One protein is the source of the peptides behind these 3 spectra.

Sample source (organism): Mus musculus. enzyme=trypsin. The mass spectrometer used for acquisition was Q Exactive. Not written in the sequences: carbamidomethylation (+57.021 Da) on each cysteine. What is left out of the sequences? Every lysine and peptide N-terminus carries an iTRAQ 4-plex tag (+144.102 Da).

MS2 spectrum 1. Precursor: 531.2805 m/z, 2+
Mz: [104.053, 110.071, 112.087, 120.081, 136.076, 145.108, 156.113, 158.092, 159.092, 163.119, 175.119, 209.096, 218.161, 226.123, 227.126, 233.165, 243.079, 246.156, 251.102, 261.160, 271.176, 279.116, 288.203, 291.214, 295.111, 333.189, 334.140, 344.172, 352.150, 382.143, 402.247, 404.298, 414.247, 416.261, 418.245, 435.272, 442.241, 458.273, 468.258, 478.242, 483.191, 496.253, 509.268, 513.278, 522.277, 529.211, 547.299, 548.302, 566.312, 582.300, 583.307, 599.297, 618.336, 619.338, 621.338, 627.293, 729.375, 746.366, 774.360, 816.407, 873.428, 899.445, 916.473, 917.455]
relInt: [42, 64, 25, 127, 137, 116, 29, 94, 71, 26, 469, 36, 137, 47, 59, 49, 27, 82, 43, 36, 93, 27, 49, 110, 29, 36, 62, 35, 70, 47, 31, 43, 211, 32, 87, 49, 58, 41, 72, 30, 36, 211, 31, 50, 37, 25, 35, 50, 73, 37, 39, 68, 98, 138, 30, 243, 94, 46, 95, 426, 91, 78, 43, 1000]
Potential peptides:
#1 TSYMFLR (confidence 99%)
What each peak is: y1 +R (175.12), y2 +L (288.20), y3 +F (435.27), y4 +M (566.31), y5 +Y (729.38), y6 +S (816.41), b1 +T (246.16), b2 +S (333.19), b3 +Y (496.25), b4 +M (627.29), b5 +F (774.36), y1-NH3 (158.09), y2-NH3 (271.18), y3-NH3 (418.25), y4-H2O (548.30), b3-H2O (478.24), a1 (218.16), a3 (468.26), a4 (599.30), a5 (746.37), p-H2O^2+ (522.28), int(FL-CO) (233.17), int(SY) (251.10), int(FL) (261.16), int(MF) (279.12), int(YM) (295.11), int(SYM) (382.14), int(SYMF) (529.21), Imm-M (104.05), Imm-R-NH3 (112.09), Imm-F (120.08), Imm-Y (136.08), tag ion (145.11)

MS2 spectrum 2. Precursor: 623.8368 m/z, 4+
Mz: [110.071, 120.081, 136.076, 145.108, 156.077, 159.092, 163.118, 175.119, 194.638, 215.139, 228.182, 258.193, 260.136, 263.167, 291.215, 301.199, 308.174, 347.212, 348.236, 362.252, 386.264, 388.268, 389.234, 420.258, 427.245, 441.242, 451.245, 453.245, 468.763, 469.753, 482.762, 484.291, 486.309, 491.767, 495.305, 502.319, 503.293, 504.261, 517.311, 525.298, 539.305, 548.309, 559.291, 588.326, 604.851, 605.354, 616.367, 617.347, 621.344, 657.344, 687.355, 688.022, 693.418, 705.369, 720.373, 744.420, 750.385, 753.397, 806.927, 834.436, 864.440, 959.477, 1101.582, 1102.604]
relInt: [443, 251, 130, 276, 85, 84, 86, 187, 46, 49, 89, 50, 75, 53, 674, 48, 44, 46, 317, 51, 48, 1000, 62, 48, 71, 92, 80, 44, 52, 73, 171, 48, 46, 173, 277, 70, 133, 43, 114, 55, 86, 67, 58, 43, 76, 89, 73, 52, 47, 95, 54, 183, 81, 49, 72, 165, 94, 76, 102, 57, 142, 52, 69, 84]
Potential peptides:
#1 MLINQHTLLFGGDTNPAHPK (confidence 99%)
What each peak is: y1 +K (291.22), y2 +P (388.27), y2^2+ (194.64), y3^2+ +H (263.17), y5 +PA (693.42), y5^2+ (347.21), b2 +ML (389.23), b3 +I (502.32), b4 +N (616.37), b5 +Q (744.42), b6^2+ +H (441.24), b7^2+ +T (491.77), b8^2+ +L (548.31), b9^2+ +L (604.85), b7-H2O^2+ (482.76), b8-H2O^2+ (539.31), b14-H2O^2+ (834.44), int(TL) (215.14), Imm-H (110.07), Imm-F (120.08), tag ion (145.11), b9^2+ 13C (605.35)

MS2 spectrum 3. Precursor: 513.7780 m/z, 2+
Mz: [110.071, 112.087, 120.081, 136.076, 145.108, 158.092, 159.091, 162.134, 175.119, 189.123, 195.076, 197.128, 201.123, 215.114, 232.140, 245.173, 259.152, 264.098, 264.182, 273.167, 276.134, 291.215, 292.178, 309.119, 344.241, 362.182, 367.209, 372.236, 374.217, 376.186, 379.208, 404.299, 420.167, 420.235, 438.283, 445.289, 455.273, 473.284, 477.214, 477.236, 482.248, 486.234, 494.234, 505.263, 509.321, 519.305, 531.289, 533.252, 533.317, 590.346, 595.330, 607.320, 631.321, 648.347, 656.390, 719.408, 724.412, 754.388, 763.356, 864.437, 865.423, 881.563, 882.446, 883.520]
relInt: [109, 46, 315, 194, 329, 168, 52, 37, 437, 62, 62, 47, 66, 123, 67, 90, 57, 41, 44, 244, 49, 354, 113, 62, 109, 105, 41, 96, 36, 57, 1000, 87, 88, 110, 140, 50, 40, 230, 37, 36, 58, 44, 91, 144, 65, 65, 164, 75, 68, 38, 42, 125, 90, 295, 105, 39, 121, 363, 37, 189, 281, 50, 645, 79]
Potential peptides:
#1 QFLDFGR (confidence 99%)
What each peak is: y1 +R (175.12), y2 +G (232.14), y3 +F (379.21), y4 +D (494.23), y5 +L (607.32), y6 +F (754.39), b1 +Q (273.17), b2 +F (420.24), b3 +L (533.32), b4 +D (648.35), y1-NH3 (158.09), y2-NH3 (215.11), y3-NH3 (362.18), y4-NH3 (477.21), b4-NH3 (631.32), a1 (245.17), p-NH3^2+ (505.26), int(FLD) (376.19), Imm-R-NH3 (112.09), Imm-F (120.08), tag ion (145.11)

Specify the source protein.
[Pyruvate dehydrogenase (acetyl-transferring)] kinase isozyme 3, mitochondrial (Pdk3, Q922H2).

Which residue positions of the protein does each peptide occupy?
QFLDFGR (31-37), TSYMFLR (44-50), MLINQHTLLFGGDTNPAHPK (163-182).

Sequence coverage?
The covered part amounts to 34 of 415 residues (8%).